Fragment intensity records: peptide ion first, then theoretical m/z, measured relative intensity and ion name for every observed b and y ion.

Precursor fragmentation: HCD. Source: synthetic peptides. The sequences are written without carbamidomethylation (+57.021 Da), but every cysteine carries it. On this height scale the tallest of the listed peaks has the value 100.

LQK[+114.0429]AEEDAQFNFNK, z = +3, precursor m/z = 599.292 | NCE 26
147.113 <10> [y1]
242.150 <31> [b2]
261.156 <18> [y2]
335.171 <5> [y5++]
399.201 <11> [y6++]
407.209 <6> [b6++]
408.224 <13> [y3]
434.719 <7> [y7++]
464.722 <19> [b7++]
484.288 <17> [b3]
500.241 <20> [b8++]
522.267 <35> [y4]
555.325 <8> [b4]
564.270 <12> [b9++]
669.336 <100> [y5]
684.367 <13> [b5]
777.863 <46> [y12++]
797.394 <49> [y6]
813.410 <12> [b6]
841.892 <8> [y13++]
868.431 <22> [y7]
928.437 <15> [b7]
983.458 <18> [y8]
999.474 <22> [b8]
1112.501 <7> [y9]
1127.533 <6> [b9]

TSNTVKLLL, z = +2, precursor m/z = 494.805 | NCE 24
132.102 <86> [y1]
189.087 <88> [b2]
245.186 <31> [y2]
303.130 <9> [b3]
358.270 <4> [y3]
372.716 <12> [b7++]
400.766 <16> [y7++]
404.178 <19> [b4]
429.258 <26> [b8++]
444.282 <7> [y8++]
486.365 <30> [y4]
503.246 <17> [b5]
585.433 <45> [y5]
631.341 <9> [b6]
686.481 <51> [y6]
744.425 <83> [b7]
800.524 <100> [y7]
857.509 <89> [b8]
887.556 <16> [y8]

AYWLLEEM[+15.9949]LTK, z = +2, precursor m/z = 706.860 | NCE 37
147.113 <32> [y1]
235.108 <55> [b2]
248.160 <54> [y2]
361.245 <37> [y3]
421.187 <76> [b3]
508.280 <31> [y4]
534.271 <18> [b4]
637.323 <32> [y5]
671.342 <4> [y10++]
766.365 <58> [y6]
879.449 <100> [y7]
992.533 <45> [y8]
1178.613 <8> [y9]